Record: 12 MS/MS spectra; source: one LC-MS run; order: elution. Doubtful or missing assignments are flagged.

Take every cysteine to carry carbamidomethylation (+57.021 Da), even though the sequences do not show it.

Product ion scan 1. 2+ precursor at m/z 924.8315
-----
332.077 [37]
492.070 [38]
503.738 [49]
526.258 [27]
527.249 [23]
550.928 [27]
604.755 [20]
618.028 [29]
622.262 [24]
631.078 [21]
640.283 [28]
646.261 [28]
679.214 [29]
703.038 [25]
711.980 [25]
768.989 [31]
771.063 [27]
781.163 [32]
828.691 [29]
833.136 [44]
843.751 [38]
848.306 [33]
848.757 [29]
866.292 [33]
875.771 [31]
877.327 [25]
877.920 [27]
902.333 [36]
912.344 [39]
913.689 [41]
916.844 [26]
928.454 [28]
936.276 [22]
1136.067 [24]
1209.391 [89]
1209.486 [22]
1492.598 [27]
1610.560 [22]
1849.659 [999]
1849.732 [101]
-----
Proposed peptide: THTGENPY[Phospho]ECSECGK
Estimated confidence: uncertain, 45%
Alternatives: THTGENPYECS[Phospho]ECGK - outside chance, 10%
Ions assigned for the leading candidate: b6-18 (622.262) | y9 (1209.391) | y13 (1610.560)

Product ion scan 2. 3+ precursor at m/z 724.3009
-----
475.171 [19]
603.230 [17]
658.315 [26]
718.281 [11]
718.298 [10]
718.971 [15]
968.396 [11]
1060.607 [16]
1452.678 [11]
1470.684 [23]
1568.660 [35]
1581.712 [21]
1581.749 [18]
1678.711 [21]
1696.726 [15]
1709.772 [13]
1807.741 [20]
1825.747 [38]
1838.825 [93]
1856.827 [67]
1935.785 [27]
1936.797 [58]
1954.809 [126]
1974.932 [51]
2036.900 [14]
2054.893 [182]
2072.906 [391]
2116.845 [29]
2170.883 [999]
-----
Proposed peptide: SEEEQS[Phospho]S[Phospho]SSVKKDETNVK
Estimated confidence: outside chance, 20%
Alternatives: SEEEQSS[Phospho]SS[Phospho]VKKDETNVK - outside chance, 15%; SEEEQS[Phospho]SSS[Phospho]VKKDETNVK - outside chance, 15%; SEEEQSS[Phospho]S[Phospho]SVKKDETNVK - outside chance, 15%
Ions assigned for the leading candidate: b4 (475.171) | b5 (603.230) | parent-18^3 (718.298) | y9 (1060.607) | y13-98 (1470.684) | y13 (1568.660) | y14-18 (1678.711) | y14 (1696.726) | y15-18 (1807.741) | y15 (1825.747) | y16-98 (1856.827) | y16-18 (1936.797) | y16 (1954.809) | parent (2170.883)

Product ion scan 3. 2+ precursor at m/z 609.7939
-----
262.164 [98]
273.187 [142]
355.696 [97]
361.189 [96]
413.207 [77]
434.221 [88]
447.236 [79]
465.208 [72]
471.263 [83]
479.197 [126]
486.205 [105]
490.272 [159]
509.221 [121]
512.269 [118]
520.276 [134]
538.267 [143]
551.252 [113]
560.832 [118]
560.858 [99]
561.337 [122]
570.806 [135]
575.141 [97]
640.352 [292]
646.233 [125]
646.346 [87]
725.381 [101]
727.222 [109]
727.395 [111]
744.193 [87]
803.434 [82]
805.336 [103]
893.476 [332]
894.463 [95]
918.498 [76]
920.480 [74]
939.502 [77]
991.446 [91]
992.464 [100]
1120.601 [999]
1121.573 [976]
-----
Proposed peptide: VQVS[Phospho]YKGETK
Estimated confidence: probable, 90%
Alternatives: none found
Explained intensity: 13%
Ions assigned: y4 (434.221) | y8-98^2 (447.236) | y9-18^2 (551.252) | y6 (725.381) | y8-98 (893.476) | y8 (991.446)

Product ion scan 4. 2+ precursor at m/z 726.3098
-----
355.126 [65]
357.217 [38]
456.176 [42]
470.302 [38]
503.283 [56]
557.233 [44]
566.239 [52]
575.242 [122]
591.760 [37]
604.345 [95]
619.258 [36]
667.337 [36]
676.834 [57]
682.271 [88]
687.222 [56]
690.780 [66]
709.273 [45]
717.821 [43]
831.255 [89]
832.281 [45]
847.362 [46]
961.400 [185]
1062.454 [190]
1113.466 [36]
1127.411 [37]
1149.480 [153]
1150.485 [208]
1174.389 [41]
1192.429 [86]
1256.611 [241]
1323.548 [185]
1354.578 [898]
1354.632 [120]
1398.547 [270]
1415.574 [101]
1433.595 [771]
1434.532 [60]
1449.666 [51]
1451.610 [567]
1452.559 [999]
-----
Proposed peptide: QSSSTNY[Phospho]TNELK
Estimated confidence: secure, 99%
Alternatives: none found
Explained intensity: 31%
Ions assigned: y4 (503.283) | y9-18^2 (566.239) | y9^2 (575.242) | b7-17 (831.255) | y6 (847.362) | y7 (961.400) | y8 (1062.454) | y9 (1149.480) | y9 13C (1150.485) | b10-18 (1174.389) | b10 (1192.429) | y11 (1323.548) | parent (1451.610)

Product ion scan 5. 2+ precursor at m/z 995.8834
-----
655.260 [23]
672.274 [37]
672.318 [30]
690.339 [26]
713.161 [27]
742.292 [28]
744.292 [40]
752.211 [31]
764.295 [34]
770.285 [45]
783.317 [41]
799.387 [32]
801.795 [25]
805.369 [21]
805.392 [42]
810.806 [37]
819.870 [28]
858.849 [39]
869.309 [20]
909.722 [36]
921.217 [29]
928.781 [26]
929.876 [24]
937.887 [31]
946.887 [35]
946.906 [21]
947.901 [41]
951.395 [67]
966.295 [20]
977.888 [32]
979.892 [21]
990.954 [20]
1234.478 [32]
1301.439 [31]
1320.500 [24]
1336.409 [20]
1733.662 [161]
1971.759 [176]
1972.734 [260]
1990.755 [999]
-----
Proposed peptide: QEPTSESS[Phospho]MEDSPTTER
Estimated confidence: favoured, 80%
Alternatives: QEPTSES[Phospho]SMEDSPTTER - outside chance, 10%
Ions assigned for the leading candidate: b6-17 (655.260) | b6 (672.274) | y6-18 (672.318) | y6 (690.339) | b7-17 (742.292) | y7 (805.369) | parent-98^2 (946.887) | b11 (1301.439) | y15 (1733.662) | parent (1990.755)

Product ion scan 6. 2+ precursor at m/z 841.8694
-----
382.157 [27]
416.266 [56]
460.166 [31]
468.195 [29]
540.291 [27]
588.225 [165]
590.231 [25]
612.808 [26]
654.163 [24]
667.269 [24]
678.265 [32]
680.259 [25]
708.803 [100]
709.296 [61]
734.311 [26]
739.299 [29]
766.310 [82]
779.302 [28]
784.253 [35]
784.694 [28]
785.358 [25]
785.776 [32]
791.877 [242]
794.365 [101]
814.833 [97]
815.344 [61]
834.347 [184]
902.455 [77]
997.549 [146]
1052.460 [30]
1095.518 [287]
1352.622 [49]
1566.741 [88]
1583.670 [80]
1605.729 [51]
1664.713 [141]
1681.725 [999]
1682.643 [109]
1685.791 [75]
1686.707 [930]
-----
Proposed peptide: NSEEQPSGGT[Phospho]TVLQR
Estimated confidence: outside chance, 35%
Alternatives: NSEEQPSGGTT[Phospho]VLQR - outside chance, 30%; NSEEQPS[Phospho]GGTTVLQR - outside chance, 25%
Ions assigned for the leading candidate: y3 (416.266) | b4 (460.166) | b5 (588.225) | b6-18 (667.269) | y10-98 (997.549) | y10 (1095.518) | y12 (1352.622)

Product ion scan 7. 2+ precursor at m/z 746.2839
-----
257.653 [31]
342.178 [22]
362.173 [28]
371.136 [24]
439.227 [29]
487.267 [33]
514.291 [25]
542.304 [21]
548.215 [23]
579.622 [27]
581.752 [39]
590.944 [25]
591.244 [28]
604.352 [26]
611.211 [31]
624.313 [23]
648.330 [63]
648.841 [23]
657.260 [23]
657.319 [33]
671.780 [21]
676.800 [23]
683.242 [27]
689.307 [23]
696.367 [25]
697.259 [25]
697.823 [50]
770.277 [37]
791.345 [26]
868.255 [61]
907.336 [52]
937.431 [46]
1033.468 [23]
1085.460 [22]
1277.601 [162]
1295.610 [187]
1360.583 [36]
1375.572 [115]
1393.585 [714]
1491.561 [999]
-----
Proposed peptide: LMELHGEGS[Phospho]SS[Phospho]GK
Estimated confidence: uncertain, 40%
Alternatives: LMELHGEGSS[Phospho]S[Phospho]GK - outside chance, 35%; LMELHGEGS[Phospho]S[Phospho]SGK - outside chance, 15%
Ions assigned for the leading candidate: y3 (371.136) | b4 (487.267) | b5 (624.313) | y8-98 (770.277) | y8 (868.255) | y9-98 (907.336) | parent (1491.561)

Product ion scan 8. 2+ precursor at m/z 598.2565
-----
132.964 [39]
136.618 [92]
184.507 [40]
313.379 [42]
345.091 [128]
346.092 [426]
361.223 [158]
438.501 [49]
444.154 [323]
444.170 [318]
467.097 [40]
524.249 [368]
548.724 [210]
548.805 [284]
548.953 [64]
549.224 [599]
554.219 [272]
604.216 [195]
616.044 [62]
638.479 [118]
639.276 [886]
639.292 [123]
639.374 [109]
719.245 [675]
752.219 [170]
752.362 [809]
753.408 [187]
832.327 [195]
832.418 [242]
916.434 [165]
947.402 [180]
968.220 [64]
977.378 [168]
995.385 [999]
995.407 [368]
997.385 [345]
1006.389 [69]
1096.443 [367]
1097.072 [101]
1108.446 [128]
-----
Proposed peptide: VTY[Phospho]IDYEGR
Estimated confidence: secure, 98%
Alternatives: none found
Explained intensity: 41%
Ions assigned: b3 (444.154) | y4 (524.249) | y8^2 (548.724) | y5 (639.276) | y6 (752.362) | y7-18 (977.378) | y7 (995.385) | y8 (1096.443)

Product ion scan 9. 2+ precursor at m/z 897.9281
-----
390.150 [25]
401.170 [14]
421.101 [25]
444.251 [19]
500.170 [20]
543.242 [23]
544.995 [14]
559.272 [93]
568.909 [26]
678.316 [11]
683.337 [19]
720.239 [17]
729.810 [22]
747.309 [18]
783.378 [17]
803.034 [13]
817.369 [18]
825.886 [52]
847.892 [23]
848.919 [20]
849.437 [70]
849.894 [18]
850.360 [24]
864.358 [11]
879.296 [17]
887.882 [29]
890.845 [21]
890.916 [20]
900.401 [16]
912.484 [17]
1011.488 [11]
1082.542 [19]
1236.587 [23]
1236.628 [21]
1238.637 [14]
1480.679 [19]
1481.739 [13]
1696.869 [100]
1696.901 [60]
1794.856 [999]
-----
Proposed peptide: SKVEDPEINS[Phospho]IQDIK
Estimated confidence: probable, 90%
Alternatives: none found
Explained intensity: 9%
Ions assigned: b4 (444.251) | b5 (559.272) | y6 (783.378) | y10 (1236.587) | y12 (1480.679) | y13-98 (1481.739)

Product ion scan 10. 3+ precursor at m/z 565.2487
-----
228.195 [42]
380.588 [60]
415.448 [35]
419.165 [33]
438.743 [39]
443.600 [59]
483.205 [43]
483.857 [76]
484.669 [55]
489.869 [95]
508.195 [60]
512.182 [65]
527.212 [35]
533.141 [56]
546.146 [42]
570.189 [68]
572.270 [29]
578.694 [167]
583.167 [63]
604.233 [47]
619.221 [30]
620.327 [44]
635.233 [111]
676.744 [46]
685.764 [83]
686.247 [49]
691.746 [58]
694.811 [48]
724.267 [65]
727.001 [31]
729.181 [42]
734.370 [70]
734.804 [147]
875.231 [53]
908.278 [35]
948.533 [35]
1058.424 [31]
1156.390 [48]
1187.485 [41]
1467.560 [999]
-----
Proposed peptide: IIPTLEEY[Phospho]QHY[Phospho]K
Estimated confidence: probable, 90%
Alternatives: none found
Explained intensity: 47%
Ions assigned: y7-17^2 (570.189) | y7^2 (578.694) | y8^2 (635.233) | y9-18^2 (676.744) | y9^2 (685.764) | y7 (1156.390) | y10 (1467.560)

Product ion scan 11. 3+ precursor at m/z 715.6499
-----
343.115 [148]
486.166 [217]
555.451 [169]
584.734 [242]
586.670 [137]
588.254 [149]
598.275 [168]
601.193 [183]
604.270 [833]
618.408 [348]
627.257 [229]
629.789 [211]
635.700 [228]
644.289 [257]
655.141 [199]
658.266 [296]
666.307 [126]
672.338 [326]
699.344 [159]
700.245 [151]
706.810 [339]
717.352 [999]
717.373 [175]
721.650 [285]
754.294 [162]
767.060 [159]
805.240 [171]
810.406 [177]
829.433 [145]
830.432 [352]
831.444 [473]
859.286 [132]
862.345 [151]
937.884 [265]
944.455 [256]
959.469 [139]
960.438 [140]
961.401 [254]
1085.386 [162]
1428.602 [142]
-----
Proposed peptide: RAEDGS[Phospho]VIDYELIDQDAR
Estimated confidence: uncertain, 45%
Alternatives: RAEDGSVIDY[Phospho]ELIDQDAR - uncertain, 45%
Ions assigned for the leading candidate: b10-18^2 (584.734) | y5 (604.270) | b11^2 (658.266) | y6-18 (699.344) | y6 (717.352) | b8-98 (810.406) | y7 (830.432) | y8 (959.469) | b12 (1428.602)

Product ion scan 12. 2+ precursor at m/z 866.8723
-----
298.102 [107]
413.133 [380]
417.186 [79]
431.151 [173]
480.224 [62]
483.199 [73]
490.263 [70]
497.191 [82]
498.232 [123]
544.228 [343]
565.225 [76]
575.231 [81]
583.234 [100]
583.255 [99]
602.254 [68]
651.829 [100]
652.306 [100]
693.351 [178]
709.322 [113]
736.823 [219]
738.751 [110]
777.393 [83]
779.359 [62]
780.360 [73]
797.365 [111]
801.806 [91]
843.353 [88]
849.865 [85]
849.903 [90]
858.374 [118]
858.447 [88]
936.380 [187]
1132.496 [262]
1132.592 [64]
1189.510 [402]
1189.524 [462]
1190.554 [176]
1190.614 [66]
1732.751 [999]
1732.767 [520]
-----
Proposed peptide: EEGDLGPVY[Phospho]GFQWR
Estimated confidence: probable, 90%
Alternatives: none found
Explained intensity: 49%
Ions assigned: b3-18 (298.102) | b4-18 (413.133) | b5 (544.228) | b6-18 (583.234) | y5 (693.351) | y11^2 (709.322) | b8-18 (779.359) | b8 (797.365) | y6 (936.380) | y8 (1132.496) | y9 (1189.524) | parent (1732.751)

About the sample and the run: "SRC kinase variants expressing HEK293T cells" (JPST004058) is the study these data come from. Taxon: Homo sapiens. The sample: strain: HEK293T; material: cell lysate; extract: TiO2 phosphopeptide enrichment. The digestion used trypsin.